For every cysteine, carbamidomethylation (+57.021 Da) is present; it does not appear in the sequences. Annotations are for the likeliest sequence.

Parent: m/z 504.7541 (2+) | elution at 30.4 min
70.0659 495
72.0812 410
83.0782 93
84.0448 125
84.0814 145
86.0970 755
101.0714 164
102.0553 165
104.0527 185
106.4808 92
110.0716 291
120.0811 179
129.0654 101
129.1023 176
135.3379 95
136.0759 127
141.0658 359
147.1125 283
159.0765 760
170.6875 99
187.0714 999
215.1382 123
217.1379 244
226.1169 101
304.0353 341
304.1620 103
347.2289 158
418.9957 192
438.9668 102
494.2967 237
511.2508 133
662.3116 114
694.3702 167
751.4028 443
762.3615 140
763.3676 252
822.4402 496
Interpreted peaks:
84.0448 immonium E-18
84.0814 immonium K-17
86.0970 immonium L/I
101.0714 int. AG-28
102.0553 immonium E
120.0811 immonium F
129.0654 int. AG
129.1023 y1-18
147.1125 y1
159.0765 a2
187.0714 b2
347.2289 y3
494.2967 y4
694.3702 y6
751.4028 y7
822.4402 y8
Peptide: GEAGAEFSIK - confident, 99%
Mods: none; Mass error: +1.3 ppm; Matched intensity: 57%; Bonds covered: 6 of 9; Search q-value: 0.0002; Source protein: Eukaryotic translation initiation factor 3 subunit C (TGME49_294620, S8GL66); Location: 290-299

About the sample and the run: Taxonomy: Toxoplasma gondii. Digestion protease: trypsin. The instrument used was Q Exactive HF.